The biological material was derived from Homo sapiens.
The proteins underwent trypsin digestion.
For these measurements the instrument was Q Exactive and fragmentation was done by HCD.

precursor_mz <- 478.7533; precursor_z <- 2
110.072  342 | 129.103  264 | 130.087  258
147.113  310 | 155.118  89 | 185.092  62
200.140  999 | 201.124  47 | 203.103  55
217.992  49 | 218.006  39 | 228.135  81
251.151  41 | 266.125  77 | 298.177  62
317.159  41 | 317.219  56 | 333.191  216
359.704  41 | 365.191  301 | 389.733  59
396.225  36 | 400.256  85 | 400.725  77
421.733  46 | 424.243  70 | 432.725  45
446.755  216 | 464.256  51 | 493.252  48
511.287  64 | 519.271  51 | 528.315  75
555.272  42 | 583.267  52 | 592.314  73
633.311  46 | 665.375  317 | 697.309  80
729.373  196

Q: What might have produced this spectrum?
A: (+57.02)-GLHQM(+15.99)GIK
Estimated confidence: fairly confident, 90%

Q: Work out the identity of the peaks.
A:
110.072  immonium H
129.103  y1-H2O
130.087  y1-NH3
147.113  y1
200.140  a2
228.135  b2
251.151  internal LH
266.125  internal HQ
317.219  y3
365.191  b3
389.733  y7-CH4SO++
400.256  y4-CH4SO
421.733  y7++
446.755  p-CH4SO++
464.256  y4
493.252  b4
528.315  y5-CH4SO
592.314  y5
633.311  b6-CH4SO
665.375  y6-CH4SO
697.309  b6
729.373  y6

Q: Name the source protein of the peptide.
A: Filamin-C (FLNC, Q14315), residues 1832 to 1839.

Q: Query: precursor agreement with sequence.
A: The computed m/z is 478.7527; the error is therefore +1.2 ppm.